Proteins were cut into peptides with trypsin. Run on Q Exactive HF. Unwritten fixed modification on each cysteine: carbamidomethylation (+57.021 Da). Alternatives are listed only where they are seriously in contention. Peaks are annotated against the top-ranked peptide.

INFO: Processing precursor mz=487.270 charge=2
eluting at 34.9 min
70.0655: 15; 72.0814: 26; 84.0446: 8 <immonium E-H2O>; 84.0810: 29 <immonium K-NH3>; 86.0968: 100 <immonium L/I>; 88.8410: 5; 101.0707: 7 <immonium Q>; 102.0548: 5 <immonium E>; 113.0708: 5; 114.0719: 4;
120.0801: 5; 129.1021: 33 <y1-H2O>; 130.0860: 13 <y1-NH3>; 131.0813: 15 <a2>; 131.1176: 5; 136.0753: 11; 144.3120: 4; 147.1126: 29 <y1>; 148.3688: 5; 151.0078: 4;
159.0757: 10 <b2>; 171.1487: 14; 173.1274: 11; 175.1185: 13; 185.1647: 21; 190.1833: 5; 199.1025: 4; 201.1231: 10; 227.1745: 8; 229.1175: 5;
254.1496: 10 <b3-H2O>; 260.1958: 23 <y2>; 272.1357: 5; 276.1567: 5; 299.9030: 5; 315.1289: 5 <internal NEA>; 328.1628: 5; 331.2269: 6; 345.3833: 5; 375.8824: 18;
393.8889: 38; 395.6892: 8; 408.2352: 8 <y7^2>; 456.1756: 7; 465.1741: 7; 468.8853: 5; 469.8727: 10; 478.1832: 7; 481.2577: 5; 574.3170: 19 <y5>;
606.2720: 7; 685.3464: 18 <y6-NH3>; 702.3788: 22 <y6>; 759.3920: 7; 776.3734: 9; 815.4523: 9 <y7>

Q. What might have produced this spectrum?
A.
#1 ASLQNEAIK | near certain